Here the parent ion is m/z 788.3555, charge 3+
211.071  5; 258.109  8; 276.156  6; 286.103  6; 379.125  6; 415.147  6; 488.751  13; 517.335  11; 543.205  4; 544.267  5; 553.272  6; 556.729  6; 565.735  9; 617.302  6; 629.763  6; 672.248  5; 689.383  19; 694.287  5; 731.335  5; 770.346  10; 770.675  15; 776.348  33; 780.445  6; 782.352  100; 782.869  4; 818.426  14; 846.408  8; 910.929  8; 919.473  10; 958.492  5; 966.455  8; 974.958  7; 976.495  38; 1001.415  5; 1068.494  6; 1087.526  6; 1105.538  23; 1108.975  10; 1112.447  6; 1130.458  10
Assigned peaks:
* 211.071 = b2-H2O
* 258.109 = a3
* 276.156 = y2
* 286.103 = b3
* 415.147 = b4
* 488.751 = y9 2+
* 517.335 = y4
* 543.205 = b5
* 544.267 = y10-H2O 2+
* 553.272 = y10 2+
* 556.729 = b10-H2O 2+
* 565.735 = b10 2+
* 617.302 = y11 2+
* 629.763 = b11 2+
* 672.248 = b6
* 689.383 = y6
* 694.287 = b12 2+
* 731.335 = y20 3+
* 818.426 = y7
* 846.408 = y15 2+
* 910.929 = y16 2+
* 919.473 = y8
* 958.492 = y9-H2O
* 966.455 = y17-NH3 2+
* 974.958 = y17 2+
* 976.495 = y9
* 1001.415 = b9
* 1087.526 = y10-H2O
* 1105.538 = y10
* 1108.975 = b20 2+
* 1112.447 = b10-H2O
* 1130.458 = b10
Best candidate: [Acetyl]-EGGEQEKSNEQEGTEGDKIEK
Est. probability: 85%
Could also be: something else (15%)
Chemical formula: C94H151N27O44
Calculated mass: 2362.0408 Da
Backbone bonds with an ion: 15 of 20
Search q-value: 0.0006
Order not shown by the fragments: K7-N9, G16-D17, K18-I19

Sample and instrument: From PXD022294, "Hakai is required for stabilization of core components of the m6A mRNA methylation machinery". The origin of the sample is Drosophila melanogaster. Sample conditions: strain: S2R+; material: cells; silac mix: Hakai knockdown (heavy) vs lacZ control knockdown (light), forward. Protease for the digest: trypsin. For these measurements the instrument was Q Exactive Plus and fragmentation was done by HCD.